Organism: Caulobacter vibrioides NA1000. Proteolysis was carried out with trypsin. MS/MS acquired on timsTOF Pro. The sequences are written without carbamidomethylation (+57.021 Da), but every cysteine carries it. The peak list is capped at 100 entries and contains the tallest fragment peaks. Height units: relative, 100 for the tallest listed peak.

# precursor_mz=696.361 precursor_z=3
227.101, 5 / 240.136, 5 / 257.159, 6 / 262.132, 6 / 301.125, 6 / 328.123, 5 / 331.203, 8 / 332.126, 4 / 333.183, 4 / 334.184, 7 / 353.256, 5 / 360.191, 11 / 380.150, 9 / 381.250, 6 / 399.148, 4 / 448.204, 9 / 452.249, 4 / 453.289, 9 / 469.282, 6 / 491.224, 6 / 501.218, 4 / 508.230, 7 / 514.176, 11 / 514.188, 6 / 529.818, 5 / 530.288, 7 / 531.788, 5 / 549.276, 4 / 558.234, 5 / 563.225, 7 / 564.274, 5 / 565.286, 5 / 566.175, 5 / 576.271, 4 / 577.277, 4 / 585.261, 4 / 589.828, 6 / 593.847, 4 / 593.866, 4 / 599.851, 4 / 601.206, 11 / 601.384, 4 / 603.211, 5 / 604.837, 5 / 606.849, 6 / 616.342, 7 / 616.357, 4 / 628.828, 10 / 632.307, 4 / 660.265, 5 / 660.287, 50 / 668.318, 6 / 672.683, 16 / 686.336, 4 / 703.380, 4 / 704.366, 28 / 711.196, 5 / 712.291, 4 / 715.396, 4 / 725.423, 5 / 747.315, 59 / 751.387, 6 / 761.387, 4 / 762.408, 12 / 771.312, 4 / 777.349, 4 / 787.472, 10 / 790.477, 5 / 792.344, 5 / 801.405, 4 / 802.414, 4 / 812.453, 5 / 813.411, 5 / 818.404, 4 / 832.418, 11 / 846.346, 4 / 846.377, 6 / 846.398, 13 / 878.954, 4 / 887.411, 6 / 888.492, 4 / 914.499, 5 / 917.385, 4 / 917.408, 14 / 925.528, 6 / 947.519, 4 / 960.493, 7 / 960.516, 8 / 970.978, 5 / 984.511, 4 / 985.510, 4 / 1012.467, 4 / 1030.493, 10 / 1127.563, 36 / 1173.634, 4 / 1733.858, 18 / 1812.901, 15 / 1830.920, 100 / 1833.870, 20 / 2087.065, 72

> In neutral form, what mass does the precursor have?
In daltons, 2086.061, from (m/z − 1.00728) × 3.

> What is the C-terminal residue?
Lysine, symbol K.

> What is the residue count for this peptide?
It contains 20 residues.

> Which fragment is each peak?
b3-NH3+ = 240.136, b3+ = 257.159, y3+ = 333.183, int PVY = 360.191, int PLAV = 381.250, int PDDA = 399.148, y4+ = 448.204, b5+ = 453.289, int PDDAD = 514.176, y5+ = 563.225, y11++ = 564.274, b6+ = 616.342, y6+ = 660.287, y19+++ = 672.683, b7+ = 703.380, int PVYSEK = 704.366, y7+ = 747.315, b8+ = 832.418, y8+ = 846.377, y9+ = 917.408, b9+ = 960.516, b19++ = 970.978, y10+ = 1030.493, y11+ = 1127.563, y16+ = 1733.858, y17-H2O+ = 1812.901, y17+ = 1830.920, parent+ = 2087.065

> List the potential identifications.
AGKPVYSEKPLAVSPDDADK
Confidence in the match: 99%
Also possible: n/a